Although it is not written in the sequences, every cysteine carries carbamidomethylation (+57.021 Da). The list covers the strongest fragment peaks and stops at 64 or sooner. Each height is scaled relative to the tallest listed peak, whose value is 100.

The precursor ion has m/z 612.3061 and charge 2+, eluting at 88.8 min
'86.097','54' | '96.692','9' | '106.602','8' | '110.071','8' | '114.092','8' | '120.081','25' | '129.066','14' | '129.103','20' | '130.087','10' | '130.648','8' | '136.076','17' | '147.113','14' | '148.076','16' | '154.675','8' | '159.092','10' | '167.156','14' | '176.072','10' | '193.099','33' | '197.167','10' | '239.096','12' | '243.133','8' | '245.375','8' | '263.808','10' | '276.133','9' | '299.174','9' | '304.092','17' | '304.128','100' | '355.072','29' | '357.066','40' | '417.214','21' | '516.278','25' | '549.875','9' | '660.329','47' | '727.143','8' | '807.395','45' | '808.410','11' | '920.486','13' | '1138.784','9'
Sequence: (fo)-FQLFGSPSGQK
P(correct): 0.85
Alternative assignments: nothing close
Modified residues: formylation on the N-terminus; Formula: C56H82N14O17; Monoisotopic mass: 1222.5982 Da; Precursor mass error: -0.5 ppm; Explained intensity: 56%; Backbone bonds with an ion: 6 of 10; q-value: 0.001; Precursor neutral mass: 1222.598 Da
What each peak is: 147.113 (y1), 516.278 (y5), 660.329 (y7), 807.395 (y8), 920.486 (y9), 176.072 (b1), 304.128 (b2), 417.214 (b3), 129.103 (y1-H2O), 130.087 (y1-NH3), 148.076 (a1), 276.133 (a2), 86.097 (imm. L/I), 120.081 (imm. F)

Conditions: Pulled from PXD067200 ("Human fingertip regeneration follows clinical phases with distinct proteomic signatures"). Organism: Homo sapiens. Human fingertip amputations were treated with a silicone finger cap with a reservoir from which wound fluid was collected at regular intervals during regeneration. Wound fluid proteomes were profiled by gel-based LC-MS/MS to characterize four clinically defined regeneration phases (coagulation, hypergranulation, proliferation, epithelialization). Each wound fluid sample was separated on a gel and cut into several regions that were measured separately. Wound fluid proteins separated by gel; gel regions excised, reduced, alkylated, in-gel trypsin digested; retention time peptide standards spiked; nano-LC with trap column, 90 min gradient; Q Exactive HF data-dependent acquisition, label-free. Sample conditions: material: wound fluid; clinical group: fingertip amputation wound; treatment: silicone finger cap. Digest: trypsin. The peptides were measured on Q Exactive HF.